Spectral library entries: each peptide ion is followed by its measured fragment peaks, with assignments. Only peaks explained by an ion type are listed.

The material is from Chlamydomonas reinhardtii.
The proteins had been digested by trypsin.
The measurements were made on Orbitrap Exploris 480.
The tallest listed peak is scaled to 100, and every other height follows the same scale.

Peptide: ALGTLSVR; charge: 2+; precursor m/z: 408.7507
m/z: 157.134; abundance: 66; ann: a2
m/z: 175.120; abundance: 36; ann: y1
m/z: 185.129; abundance: 15; ann: b2
m/z: 474.303; abundance: 10; ann: y4
m/z: 575.352; abundance: 9; ann: y5
m/z: 614.363; abundance: 13; ann: y6-H2O
m/z: 632.374; abundance: 100; ann: y6
Est. probability: 0.95

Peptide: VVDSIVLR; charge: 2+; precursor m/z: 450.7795
m/z: 158.093; abundance: 6; ann: y1-NH3
m/z: 171.150; abundance: 86; ann: a2
m/z: 173.130; abundance: 4; ann: internal SI-CO
m/z: 175.120; abundance: 31; ann: y1
m/z: 199.144; abundance: 24; ann: b2
m/z: 201.124; abundance: 13; ann: internal SI
m/z: 271.177; abundance: 7; ann: y2-NH3
m/z: 288.203; abundance: 6; ann: y2
m/z: 298.141; abundance: 4; ann: internal DSI-H2O
m/z: 316.150; abundance: 5; ann: internal DSI
m/z: 387.272; abundance: 8; ann: y3
m/z: 500.356; abundance: 6; ann: y4
m/z: 587.388; abundance: 32; ann: y5
m/z: 684.406; abundance: 5; ann: y6-H2O
m/z: 702.416; abundance: 100; ann: y6
m/z: 801.484; abundance: 15; ann: y7
Est. probability: 0.99

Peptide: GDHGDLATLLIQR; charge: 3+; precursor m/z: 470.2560
m/z: 158.094; abundance: 4; ann: y1-NH3
m/z: 175.120; abundance: 39; ann: y1
m/z: 242.151; abundance: 6; ann: internal IQ
m/z: 265.177; abundance: 5; ann: y4++
m/z: 286.152; abundance: 15; ann: y2-NH3
m/z: 292.106; abundance: 7; ann: b3-H2O
m/z: 303.178; abundance: 27; ann: y2
m/z: 310.116; abundance: 10; ann: b3
m/z: 375.165; abundance: 5; ann: b8-H2O++
m/z: 399.235; abundance: 5; ann: y3-NH3
m/z: 416.262; abundance: 87; ann: y3
m/z: 464.154; abundance: 5; ann: b5-H2O
m/z: 482.163; abundance: 21; ann: b5
m/z: 529.346; abundance: 100; ann: y4
m/z: 567.255; abundance: 8; ann: a6
m/z: 595.247; abundance: 33; ann: b6
m/z: 638.290; abundance: 7; ann: a7
m/z: 642.431; abundance: 30; ann: y5
m/z: 648.275; abundance: 5; ann: b7-H2O
m/z: 666.284; abundance: 26; ann: b7
m/z: 743.478; abundance: 18; ann: y6
m/z: 749.322; abundance: 42; ann: b8-H2O
m/z: 767.334; abundance: 22; ann: b8
m/z: 862.406; abundance: 10; ann: b9-H2O
m/z: 880.418; abundance: 8; ann: b9
Est. probability: 0.99

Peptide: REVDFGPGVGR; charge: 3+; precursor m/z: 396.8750
m/z: 127.087; abundance: 11; ann: internal GP-CO
m/z: 155.082; abundance: 9; ann: internal GP
m/z: 158.093; abundance: 7; ann: y1-NH3
m/z: 175.120; abundance: 26; ann: y1
m/z: 205.096; abundance: 16; ann: internal FG
m/z: 215.114; abundance: 8; ann: y2-NH3
m/z: 232.141; abundance: 16; ann: y2
m/z: 243.146; abundance: 31; ann: y5++
m/z: 286.152; abundance: 6; ann: b2
m/z: 331.209; abundance: 8; ann: y3
m/z: 385.220; abundance: 8; ann: b3
m/z: 388.231; abundance: 62; ann: y4
m/z: 483.219; abundance: 7; ann: b4-NH3
m/z: 485.284; abundance: 49; ann: y5
m/z: 500.247; abundance: 100; ann: b4
m/z: 542.307; abundance: 16; ann: y6
m/z: 647.316; abundance: 11; ann: b5
m/z: 676.343; abundance: 8; ann: a6
m/z: 704.338; abundance: 31; ann: b6
Est. probability: 0.99